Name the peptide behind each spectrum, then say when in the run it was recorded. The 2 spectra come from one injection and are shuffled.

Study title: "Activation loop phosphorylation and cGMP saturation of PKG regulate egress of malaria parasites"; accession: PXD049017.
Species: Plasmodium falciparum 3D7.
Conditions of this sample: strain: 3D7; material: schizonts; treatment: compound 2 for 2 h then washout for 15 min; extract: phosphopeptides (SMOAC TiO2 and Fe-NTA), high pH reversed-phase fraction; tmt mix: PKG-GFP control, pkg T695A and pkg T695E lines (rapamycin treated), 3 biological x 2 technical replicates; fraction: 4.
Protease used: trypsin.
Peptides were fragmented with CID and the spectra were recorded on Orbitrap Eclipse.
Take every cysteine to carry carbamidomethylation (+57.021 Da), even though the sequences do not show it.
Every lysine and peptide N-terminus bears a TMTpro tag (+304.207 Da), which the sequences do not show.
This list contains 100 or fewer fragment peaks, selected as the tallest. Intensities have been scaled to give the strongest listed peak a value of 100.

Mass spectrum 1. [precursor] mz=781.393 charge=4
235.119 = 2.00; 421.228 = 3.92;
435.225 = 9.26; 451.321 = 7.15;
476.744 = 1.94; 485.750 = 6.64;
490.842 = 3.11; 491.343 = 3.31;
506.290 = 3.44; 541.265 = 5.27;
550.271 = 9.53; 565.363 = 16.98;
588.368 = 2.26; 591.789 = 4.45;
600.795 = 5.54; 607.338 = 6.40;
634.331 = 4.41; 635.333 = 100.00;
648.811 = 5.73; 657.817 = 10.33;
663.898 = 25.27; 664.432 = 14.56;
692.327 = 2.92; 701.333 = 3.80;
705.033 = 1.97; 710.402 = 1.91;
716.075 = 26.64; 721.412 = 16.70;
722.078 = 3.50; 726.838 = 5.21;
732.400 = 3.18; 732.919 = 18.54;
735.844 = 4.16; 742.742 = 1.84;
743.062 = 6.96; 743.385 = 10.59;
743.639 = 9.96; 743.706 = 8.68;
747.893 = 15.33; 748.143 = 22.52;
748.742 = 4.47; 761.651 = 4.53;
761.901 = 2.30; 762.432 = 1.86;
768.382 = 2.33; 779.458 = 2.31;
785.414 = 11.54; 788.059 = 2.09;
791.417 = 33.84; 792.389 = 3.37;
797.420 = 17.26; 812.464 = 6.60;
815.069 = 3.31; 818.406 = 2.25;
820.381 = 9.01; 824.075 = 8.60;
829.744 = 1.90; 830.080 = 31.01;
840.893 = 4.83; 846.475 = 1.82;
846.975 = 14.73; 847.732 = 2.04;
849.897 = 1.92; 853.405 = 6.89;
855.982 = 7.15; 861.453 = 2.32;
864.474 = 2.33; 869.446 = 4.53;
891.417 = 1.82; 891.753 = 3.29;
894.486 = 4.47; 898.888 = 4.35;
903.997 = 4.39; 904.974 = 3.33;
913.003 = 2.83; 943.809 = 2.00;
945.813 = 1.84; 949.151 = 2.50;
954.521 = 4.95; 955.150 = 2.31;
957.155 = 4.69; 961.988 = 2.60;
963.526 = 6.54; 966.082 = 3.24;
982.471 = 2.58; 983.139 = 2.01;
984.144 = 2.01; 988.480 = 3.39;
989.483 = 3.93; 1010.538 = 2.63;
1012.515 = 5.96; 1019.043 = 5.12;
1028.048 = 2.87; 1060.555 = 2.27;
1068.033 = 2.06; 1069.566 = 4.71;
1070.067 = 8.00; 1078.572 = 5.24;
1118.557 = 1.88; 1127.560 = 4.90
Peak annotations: {"y1": 451.321, "y2": 565.363, "y3": 664.432, "y4": 779.458, "y5": 894.486, "y6²⁺": 663.898, "y7²⁺": 721.412, "y9²⁺": 861.453, "y10²⁺": 904.974, "y11²⁺": 961.988, "y12²⁺": 1012.515, "y14²⁺": 1127.560, "y16³⁺": 830.080, "b2": 506.290, "b3": 635.333, "b5": 869.446, "b5²⁺": 435.225, "b6²⁺": 485.750, "b7²⁺": 550.271, "b8²⁺": 600.795, "b9²⁺": 657.817, "b10²⁺": 701.333, "b13²⁺": 898.888, "b16³⁺": 820.381, "b17³⁺": 853.405, "b18³⁺": 891.417, "y4-NH3": 762.432, "y9-H3PO4²⁺": 812.464, "y10-H3PO4²⁺": 855.982, "y11-H3PO4²⁺": 913.003, "y12-H3PO4²⁺": 963.526, "y13-H3PO4²⁺": 1028.048, "y13-H2O²⁺": 1068.033, "y14-H3PO4²⁺": 1078.572, "y14-H2O²⁺": 1118.557, "b6-H2O²⁺": 476.744, "b7-H2O²⁺": 541.265, "b8-H2O²⁺": 591.789, "b9-H2O²⁺": 648.811, "b10-H2O²⁺": 692.327, "b11-H3PO4²⁺": 735.844, "b12-H3PO4²⁺": 792.389, "b13-H3PO4²⁺": 849.897, "a3": 607.338, "int(PH)": 235.119, "b18³⁺ 13C": 891.753}
Match: SNEPHTETNSS(ph)IDKDDVNK - 0.90 or SNEPHTETNS(ph)SIDKDDVNK - 0.05
These differ only in where the modification sits.
RT: 45.8 min

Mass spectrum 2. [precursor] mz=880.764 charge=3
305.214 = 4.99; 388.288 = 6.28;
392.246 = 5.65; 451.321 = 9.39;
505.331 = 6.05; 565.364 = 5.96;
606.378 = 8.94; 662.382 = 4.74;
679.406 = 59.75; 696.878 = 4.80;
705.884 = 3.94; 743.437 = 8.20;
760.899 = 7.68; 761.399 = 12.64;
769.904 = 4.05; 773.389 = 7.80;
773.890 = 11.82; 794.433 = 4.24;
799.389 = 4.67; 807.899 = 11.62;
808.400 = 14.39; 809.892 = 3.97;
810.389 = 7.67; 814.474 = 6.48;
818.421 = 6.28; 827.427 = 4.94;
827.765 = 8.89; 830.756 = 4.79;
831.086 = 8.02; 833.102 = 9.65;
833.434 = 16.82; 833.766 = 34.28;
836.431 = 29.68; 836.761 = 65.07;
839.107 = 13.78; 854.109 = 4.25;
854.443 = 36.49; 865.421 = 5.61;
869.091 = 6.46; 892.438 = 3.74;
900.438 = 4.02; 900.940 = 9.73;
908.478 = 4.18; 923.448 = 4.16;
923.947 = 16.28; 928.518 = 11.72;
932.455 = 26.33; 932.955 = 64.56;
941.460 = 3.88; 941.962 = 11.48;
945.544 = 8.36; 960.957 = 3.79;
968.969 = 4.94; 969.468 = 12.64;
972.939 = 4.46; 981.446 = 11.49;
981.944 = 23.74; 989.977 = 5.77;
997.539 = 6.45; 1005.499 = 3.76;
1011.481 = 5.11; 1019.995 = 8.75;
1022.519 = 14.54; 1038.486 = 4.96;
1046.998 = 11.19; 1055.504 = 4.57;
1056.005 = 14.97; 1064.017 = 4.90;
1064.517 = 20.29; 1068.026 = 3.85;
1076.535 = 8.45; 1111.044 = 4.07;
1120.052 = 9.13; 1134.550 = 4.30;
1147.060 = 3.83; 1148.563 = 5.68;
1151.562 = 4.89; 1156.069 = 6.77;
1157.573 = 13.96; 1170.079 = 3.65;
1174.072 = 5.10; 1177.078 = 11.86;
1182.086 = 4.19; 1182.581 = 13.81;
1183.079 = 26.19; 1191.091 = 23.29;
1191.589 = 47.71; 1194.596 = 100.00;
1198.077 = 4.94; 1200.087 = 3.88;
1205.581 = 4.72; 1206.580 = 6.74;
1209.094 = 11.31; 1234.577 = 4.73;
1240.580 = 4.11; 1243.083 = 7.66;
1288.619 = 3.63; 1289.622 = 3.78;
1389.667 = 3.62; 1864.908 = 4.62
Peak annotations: {"y1": 451.321, "y2": 565.364, "y3": 679.406, "y4": 794.433, "y5": 908.478, "y6": 1022.519, "y7": 1151.562, "y8": 1288.619, "y9": 1389.667, "y10²⁺": 773.389, "b1": 392.246, "b2": 505.331, "b3": 606.378, "b4": 743.437, "b5": 814.474, "b6": 928.518, "b11²⁺": 809.892, "b14²⁺": 981.446, "y3-NH3": 662.382, "y6-NH3": 1005.499, "y11-H3PO4²⁺": 807.899, "y13-H3PO4²⁺": 900.438, "y14-H3PO4²⁺": 968.969, "b7-H3PO4": 997.539, "b11-H3PO4²⁺": 760.899, "b14-H3PO4²⁺": 932.455, "b14-NH3²⁺": 972.939, "intact tag": 305.214, "b11-H3PO4²⁺ 13C": 761.399, "y10²⁺ 13C": 773.890, "y11-H3PO4²⁺ 13C": 808.400, "b11²⁺ 13C": 810.389, "b14²⁺ 13C": 981.944, "y8 13C": 1289.622}
Match: SLTHANS(ph)RTHENNDNNK - 0.98
RT: 28.4 min